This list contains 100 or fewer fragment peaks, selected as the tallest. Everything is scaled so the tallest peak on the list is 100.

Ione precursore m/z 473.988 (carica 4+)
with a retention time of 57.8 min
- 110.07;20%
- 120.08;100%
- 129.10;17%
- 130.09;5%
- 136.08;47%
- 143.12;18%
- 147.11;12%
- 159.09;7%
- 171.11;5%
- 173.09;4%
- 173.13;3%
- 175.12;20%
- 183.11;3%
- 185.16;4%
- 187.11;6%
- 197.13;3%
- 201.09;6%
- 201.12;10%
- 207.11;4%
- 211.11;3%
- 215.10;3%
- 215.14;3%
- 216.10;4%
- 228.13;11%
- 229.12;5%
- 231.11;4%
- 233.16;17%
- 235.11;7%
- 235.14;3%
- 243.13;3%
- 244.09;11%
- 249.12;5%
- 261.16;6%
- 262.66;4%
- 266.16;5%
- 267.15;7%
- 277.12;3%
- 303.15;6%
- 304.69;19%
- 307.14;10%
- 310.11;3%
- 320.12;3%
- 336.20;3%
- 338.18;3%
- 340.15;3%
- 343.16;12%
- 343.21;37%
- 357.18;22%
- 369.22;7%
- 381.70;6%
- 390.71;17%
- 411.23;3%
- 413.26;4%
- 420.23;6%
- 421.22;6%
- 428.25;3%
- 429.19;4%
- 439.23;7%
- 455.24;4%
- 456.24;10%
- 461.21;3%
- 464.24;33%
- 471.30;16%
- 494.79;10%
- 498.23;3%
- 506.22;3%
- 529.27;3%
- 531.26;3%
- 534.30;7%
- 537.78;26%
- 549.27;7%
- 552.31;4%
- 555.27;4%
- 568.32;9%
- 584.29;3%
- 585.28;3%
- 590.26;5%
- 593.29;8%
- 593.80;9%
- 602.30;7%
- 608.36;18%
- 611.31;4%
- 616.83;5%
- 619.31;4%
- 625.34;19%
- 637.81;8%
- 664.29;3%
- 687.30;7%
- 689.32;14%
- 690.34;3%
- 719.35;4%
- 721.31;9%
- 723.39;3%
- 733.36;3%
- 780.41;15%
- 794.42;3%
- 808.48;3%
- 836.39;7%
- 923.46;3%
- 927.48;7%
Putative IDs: {"INEVYAEFFGDHKPAR": "99%"}
Theoretical neutral mass: 1891.9217 Da; Intensity explained: 63%; Backbone bonds with an ion: 13 of 15; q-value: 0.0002; Order not fixed by the main ion series: I1-N2, P14-A15
Fragment matches: y1 +R (175.12), y3 +PA (343.21), y4 +K (471.30), y5 +H (608.36), y5²⁺ (304.69), y6 +D (723.39), y7 +G (780.41), y7²⁺ (390.71), y8 +F (927.48), y8²⁺ (464.24), y9²⁺ +F (537.78), y10²⁺ +E (602.30), y11²⁺ +A (637.81), y12²⁺ +Y (719.35), b2 +IN (228.13), b3 +E (357.18), b4 +V (456.24), b5 +Y (619.31), b6 +A (690.34), y7-H2O²⁺ (381.70), y8-H2O²⁺ (455.24), y10-H2O²⁺ (593.29), b2-NH3 (211.11), b3-NH3 (340.15), a4 (428.25), int(AE-CO) (173.09), int(AE) (201.09), int(EV-CO) (201.12), int(YA-CO) (207.11), int(NE-CO) (216.10), int(EV) (229.12), int(YA) (235.11), int(NE) (244.09), int(EF-CO) (249.12), int(HK) (266.16), int(EF) (277.12), int(GDH) (310.11), int(FGD) (320.12), int(NEV) (343.16), int(NEVY) (506.22), immonium H (110.07), immonium F (120.08), immonium Y (136.08), y10-H2O²⁺+i (593.80)

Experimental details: Protein cleavage by trypsin. Instrument: Orbitrap Exploris 480; fragmentation: HCD.